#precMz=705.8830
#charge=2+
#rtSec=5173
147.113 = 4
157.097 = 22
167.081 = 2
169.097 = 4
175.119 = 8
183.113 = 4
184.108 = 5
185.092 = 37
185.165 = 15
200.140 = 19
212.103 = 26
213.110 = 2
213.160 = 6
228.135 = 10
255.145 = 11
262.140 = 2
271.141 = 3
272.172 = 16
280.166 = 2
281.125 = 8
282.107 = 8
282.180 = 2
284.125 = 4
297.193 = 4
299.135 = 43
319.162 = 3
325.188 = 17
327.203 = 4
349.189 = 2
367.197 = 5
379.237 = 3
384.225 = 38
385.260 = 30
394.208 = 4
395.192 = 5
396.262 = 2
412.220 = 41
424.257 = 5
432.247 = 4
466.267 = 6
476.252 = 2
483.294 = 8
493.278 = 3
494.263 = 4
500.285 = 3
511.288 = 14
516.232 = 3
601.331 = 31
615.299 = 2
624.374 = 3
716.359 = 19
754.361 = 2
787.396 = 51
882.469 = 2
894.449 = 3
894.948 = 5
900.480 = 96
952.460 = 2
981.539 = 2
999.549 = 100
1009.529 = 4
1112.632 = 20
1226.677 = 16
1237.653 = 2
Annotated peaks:
y1 +R	175.119
y2 +P	272.172
y3 +L	385.260
y4 +D	500.285
y5 +T	601.331
y6 +D	716.359
y7 +A	787.396
y8 +L	900.480
y9 +V	999.549
y10 +I	1112.632
y11 +N	1226.677
b2 +SP	185.092
b3 +N	299.135
b4 +I	412.220
b5 +V	511.288
b6 +L	624.374
y2-NH3	255.145
y8-H2O	882.469
y9-H2O	981.539
b2-H2O	167.081
b3-H2O	281.125
b3-NH3	282.107
b4-NH3	395.192
b5-H2O	493.278
b5-NH3	494.263
a2	157.097
a3	271.141
a4	384.225
a5	483.294
int PN-CO	184.108
int IV-CO	185.165
int NI-CO	200.140
int PN	212.103
int IV	213.160
int NI	228.135
int PNI	325.188
int NIV	327.203
int PNIV	424.257
Ranked matches:
1) SPNIVLADTDLPR	confident
Molecular formula: C61H103N17O21 | Precursor error: +0.0 ppm | Backbone bonds with an ion: 11 of 12 | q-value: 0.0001 | From protein: Mitochondrial aldehyde dehydrogenase (733015, Q1HPM7) | Order taken from the database: S1-P2

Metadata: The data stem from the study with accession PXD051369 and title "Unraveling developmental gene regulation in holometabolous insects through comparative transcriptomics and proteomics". Material from Bombyx mori was analysed. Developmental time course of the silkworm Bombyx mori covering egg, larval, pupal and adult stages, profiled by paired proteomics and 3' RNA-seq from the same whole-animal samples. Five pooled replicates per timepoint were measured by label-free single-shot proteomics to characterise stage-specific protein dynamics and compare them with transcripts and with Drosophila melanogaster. Experimental condition: material: whole animal; time: egg, freshly laid (white); stage: egg. The proteins had been digested by trypsin. Fragmentation was carried out by HCD, with Orbitrap Exploris 480 as the instrument.